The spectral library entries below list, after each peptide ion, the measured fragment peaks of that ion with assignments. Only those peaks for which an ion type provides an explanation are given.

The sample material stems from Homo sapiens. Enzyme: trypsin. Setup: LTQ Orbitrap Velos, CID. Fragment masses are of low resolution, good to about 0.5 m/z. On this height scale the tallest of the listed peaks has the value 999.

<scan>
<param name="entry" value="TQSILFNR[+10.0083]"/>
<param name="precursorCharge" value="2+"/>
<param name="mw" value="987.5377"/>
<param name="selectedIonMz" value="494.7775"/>
<moz>213.12 230.16 282.19 299.23 317.23 412.35 430.40 444.30 446.31 447.29 525.40 543.30 559.36 560.38 672.47 741.46 759.49 760.47</moz>
<I>74 254 83 197 66 171 70 58 330 63 60 48 606 127 327 136 999 410</I>
<assignment>"b2-NH3" "b2" "y2-NH3" "y2 or b3-H2O" "b3" "b4-H2O" "b4" "y7++" "y3" "y3 13C" "b5-H2O" "b5" "y4" "y4 13C" "y5" "y6-H2O" "y6" "y6 13C"</assignment>
</scan>
How sure: 99%

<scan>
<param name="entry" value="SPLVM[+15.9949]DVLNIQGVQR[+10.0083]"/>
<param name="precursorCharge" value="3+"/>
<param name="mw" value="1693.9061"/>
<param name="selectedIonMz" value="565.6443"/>
<moz>469.22 470.28 493.24 597.25 598.38 758.34 759.38 824.42 871.36 872.34 985.39 986.39</moz>
<I>933 161 245 999 217 393 179 124 473 110 445 278</I>
<assignment>"y4" "y4 13C" "b9++" "y5" "y5 13C" "b7" "b7 13C" "y7" "b8" "b8 13C" "b9" "b9 13C"</assignment>
</scan>
How sure: 99%